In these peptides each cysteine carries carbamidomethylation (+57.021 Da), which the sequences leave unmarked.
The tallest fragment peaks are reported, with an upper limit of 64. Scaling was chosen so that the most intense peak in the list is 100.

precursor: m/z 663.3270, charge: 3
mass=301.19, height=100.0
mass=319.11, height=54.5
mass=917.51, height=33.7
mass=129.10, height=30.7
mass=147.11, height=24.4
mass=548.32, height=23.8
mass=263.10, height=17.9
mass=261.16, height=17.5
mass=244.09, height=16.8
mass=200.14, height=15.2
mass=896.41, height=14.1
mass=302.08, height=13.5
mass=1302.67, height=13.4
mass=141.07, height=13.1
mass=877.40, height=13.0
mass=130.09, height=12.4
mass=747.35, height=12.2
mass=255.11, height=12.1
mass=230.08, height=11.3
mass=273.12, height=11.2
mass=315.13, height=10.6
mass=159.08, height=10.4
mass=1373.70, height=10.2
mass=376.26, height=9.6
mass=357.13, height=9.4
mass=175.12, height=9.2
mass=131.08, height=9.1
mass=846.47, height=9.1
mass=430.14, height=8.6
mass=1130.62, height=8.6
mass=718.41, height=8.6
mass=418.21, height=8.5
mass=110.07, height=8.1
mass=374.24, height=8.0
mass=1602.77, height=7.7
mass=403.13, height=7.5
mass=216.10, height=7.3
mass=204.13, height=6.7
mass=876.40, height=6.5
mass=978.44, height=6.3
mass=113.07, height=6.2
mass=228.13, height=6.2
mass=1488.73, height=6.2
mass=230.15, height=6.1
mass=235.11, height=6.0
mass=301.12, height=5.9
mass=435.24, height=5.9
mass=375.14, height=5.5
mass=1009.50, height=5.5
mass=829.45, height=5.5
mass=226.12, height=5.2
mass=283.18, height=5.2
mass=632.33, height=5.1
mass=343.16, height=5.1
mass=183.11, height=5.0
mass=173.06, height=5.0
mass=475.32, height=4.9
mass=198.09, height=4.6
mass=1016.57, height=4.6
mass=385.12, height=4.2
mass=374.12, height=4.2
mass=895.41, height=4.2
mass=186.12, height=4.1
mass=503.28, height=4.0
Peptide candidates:
1) GTNLNDAGDNVAQNEVTKK (confidence 99%)
Formula: C80H134N26O33; Monoisotopic mass: 1986.9607 Da; Error: -0.7 ppm; Matched intensity: 36%; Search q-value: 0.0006; Observed mass: 1986.959 Da; Residues whose order the peaks leave open: G1-T2, G8-D9, N14-E15, T17-K18
Fragment annotation: [(147.11, "y1"), (376.26, "y3"), (475.32, "y4"), (718.41, "y6"), (846.47, "y7"), (917.51, "y8"), (1016.57, "y9"), (1130.62, "y10"), (1302.67, "y12"), (1373.70, "y13"), (1488.73, "y14"), (1602.77, "y15"), (159.08, "b2"), (273.12, "b3"), (129.10, "y1-H2O"), (130.09, "y1-NH3"), (829.45, "y7-NH3"), (141.07, "b2-H2O"), (255.11, "b3-H2O"), (131.08, "a2"), (244.09, "int DAG"), (301.12, "int NDA"), (343.16, "int LND")]

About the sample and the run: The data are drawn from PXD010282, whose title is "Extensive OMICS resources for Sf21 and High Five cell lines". The study's record names Spodoptera frugiperda and Trichoplusia ni. Digestion was done with trypsin. Note that fragments of known charge are reported as if singly charged.